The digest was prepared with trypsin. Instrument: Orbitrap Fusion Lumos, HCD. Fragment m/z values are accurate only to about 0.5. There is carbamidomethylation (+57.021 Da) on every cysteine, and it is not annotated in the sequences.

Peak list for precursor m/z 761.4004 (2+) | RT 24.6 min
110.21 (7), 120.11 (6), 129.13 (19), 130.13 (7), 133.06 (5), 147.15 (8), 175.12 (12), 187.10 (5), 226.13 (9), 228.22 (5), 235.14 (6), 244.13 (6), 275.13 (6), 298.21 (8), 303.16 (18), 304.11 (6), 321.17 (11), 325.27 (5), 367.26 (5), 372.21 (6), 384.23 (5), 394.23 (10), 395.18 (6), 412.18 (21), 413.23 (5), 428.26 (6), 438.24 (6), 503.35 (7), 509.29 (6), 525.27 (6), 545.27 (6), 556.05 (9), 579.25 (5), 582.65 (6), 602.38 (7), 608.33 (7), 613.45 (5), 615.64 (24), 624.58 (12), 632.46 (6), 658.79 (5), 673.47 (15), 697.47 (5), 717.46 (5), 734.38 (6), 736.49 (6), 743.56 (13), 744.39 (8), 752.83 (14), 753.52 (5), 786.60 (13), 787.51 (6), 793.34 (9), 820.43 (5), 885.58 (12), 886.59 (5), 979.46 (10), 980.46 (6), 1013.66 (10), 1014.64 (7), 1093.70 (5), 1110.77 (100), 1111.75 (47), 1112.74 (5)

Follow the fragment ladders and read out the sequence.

The precursor's neutral mass is 1520.786 Da, given m/z 761.4004 and charge 2+.

y-ion ladder, read starting at the C-terminus, from H2O plus a proton (19.018):
y1 175.12: +156.10 = R
y? 503.35: +328.23 = residues not identified by this step
y? 602.38: +99.03 = V
y? 673.47: +71.09 = A
y? 786.60: +113.13 = L/I
y? 885.58: +98.98 = V
y? 1013.66: +128.08 = K/Q
y? 1110.77: +97.11 = P
Subtracting the last y ion from MH+: 411.02 = residues not identified by this step

Here is the b series, read from the N-terminus and starting from a proton (1.007):
b2 275.13: +274.12 = a gap that fits C(+57.02) + N, or H + H (order open)
b3 412.18: +137.05 = H
b4 509.29: +97.11 = P
b6 736.49: +227.20 = a gap that fits A + R, or K/Q + V, or L/I + N (order open)

Combined: (274.12 Da)HP(K/Q)VLAV(328.23 Da)R. These steps give only the mass of each gap. I and L are not distinguished.

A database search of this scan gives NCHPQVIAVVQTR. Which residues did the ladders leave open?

274.12 = NC[Carbamidomethyl] (calculated 274.074)
328.23 = VQT (calculated 328.175)
Calculated mass 1520.788 Da; observed 1520.786 Da.

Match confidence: secure, 99%
Ion assignments:
ion	m/z
y1	175.12
y4	503.35
y5	602.38
y6	673.47
y7	786.60
y8	885.58
y9	1013.66
y10	1110.77
y10++	556.05
y11++	624.58
b2	275.13
b3	412.18
b4	509.29
b6	736.49
y10-NH3	1093.70
b3-H2O	394.23
a3	384.23
imm(H)	110.21
b3 13C	413.23
y7 13C	787.51
y8 13C	886.59
y9 13C	1014.64
y10 13C	1111.75